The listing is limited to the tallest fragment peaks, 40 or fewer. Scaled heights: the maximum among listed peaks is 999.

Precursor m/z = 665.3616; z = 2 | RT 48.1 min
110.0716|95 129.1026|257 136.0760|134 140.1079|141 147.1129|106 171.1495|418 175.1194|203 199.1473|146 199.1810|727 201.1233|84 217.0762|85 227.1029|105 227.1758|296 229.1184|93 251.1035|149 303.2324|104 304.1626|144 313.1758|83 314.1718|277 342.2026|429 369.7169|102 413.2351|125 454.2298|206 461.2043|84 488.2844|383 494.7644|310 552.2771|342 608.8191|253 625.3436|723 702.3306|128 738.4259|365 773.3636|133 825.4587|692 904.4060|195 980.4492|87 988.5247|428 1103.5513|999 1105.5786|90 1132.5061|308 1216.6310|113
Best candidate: LLDYSLHK(+56.03)ER (highly likely, 90%)
Modified residues: propionylation on K8 | Chemical formula: C60H96N16O18 | Calculated monoisotopic mass: 1328.7089 Da | Mass error: -0.2 ppm | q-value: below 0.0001 | Measured neutral mass: 1328.709 Da | Order not shown by the fragments: none
Peak annotations: y1 (175.1194), y2 (304.1626), y3 (488.2844), y4 (625.3436), y5 (738.4259), y5++ (369.7169), y6 (825.4587), y6++ (413.2351), y7 (988.5247), y7++ (494.7644), y8 (1103.5513), y8++ (552.2771), y9 (1216.6310), y9++ (608.8191), b2 (227.1758), b3 (342.2026), a2 (199.1810), internal SL (201.1233), internal LD (229.1184), internal YS (251.1035), internal K(+56.03)E (314.1718), imm(H) (110.0716), imm(Y) (136.0760)

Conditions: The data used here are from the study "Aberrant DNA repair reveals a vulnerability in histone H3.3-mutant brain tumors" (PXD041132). The material is from Homo sapiens. Experimental condition: strain: U2OS; material: cells (histone gel bands from total extract). The proteins had been digested by trypsin. The measurements used Q Exactive HF as the mass spectrometer and HCD for fragmentation.